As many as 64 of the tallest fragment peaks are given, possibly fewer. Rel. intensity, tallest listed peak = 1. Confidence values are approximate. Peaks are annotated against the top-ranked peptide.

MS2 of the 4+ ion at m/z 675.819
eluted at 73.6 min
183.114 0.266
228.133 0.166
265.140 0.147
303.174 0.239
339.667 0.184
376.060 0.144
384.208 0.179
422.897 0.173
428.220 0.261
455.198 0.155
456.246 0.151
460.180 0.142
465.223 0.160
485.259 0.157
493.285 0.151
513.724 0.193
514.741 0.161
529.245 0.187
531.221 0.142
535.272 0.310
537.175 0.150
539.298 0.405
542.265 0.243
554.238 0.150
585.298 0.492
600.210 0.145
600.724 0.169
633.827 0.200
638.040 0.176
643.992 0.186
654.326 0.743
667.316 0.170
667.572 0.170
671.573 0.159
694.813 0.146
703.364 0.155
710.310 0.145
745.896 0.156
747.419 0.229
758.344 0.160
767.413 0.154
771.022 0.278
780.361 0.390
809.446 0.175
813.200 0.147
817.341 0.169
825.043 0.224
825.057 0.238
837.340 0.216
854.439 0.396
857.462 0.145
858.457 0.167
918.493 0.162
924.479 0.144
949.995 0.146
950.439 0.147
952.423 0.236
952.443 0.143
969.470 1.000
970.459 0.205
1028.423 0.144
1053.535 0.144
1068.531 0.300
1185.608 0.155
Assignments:
b2	228.133
y3	303.174
y7++	384.208
y12+++	428.220
b9-NH3++	513.724
b5-H2O	529.245
y5	539.298
y11++	585.298
y6	654.326
prec-NH3++++	671.573
y7	767.413
b7-NH3	780.361
y22+++	825.057
y8	854.439
y17++	952.443
y9	969.470
y10	1068.531
Assignment: QVFDGLHMDPYDLTVDSLDVHAGR
Confidence: probable
PTMs: none; Formula: C118H178N32O39S; Calculated mass: 2699.2650 Da; Matched intensity: 41%; Protein match: AMP deaminase 3 (AMPD3, Q01432); Protein positions: 357-380; Protein's organism: Homo sapiens

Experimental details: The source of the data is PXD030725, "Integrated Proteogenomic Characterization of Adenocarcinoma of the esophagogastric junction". The specimen is from Homo sapiens. Conditions of this sample: material: esophagogastric junction tissue. enzyme=trypsin. Which instrument? autoflex.